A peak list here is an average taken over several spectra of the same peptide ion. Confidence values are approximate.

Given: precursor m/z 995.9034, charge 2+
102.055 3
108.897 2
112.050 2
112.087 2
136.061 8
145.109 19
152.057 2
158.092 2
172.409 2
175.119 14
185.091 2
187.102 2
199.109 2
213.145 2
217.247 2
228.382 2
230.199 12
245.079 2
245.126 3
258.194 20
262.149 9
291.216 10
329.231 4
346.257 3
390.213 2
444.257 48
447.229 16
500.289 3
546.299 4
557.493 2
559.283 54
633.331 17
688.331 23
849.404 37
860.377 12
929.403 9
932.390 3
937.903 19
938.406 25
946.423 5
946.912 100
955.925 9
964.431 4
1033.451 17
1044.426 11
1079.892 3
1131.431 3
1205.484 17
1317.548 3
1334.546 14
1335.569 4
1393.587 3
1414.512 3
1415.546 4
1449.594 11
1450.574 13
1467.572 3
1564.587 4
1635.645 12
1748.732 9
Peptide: (itraq4)-LADDEGDS(ph)DSESVGQSR 0.99
Molecular formula: C71[13C]3H120N22[15N]O39P
Monoisotopic mass: 1989.7922 Da
Matched intensity: 74%
Backbone bonds with an ion: 14 of 16
Order taken from the database: G6-D7, S10-E11
Assigned peaks: 102.055: immonium E, 112.087: immonium R-NH3, 145.109: whole tag, 158.092: y1-NH3, 175.119: y1, 230.199: a1, 245.079: int. DE, 245.126: y2-NH3, 258.194: b1, 262.149: y2, 329.231: b2, 390.213: y3, 444.257: b3, 447.229: y4, 546.299: y5, 559.283: b4, 633.331: y6, 688.331: b5, 849.404: y8, 860.377: b7, 929.403: b8-H3PO4, 946.423: y9-H2O, 946.912: precursor-H3PO4++, 964.431: y9, 1033.451: y10-H3PO4, 1044.426: b9-H3PO4, 1131.431: y10, 1334.546: y13-H3PO4, 1335.569: y13-H3PO4 iso1, 1414.512: y13-H2O, 1564.587: y15-H3PO4, 1635.645: y16-H3PO4

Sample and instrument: The sample was taken from Mus musculus. The fragmentation method was HCD.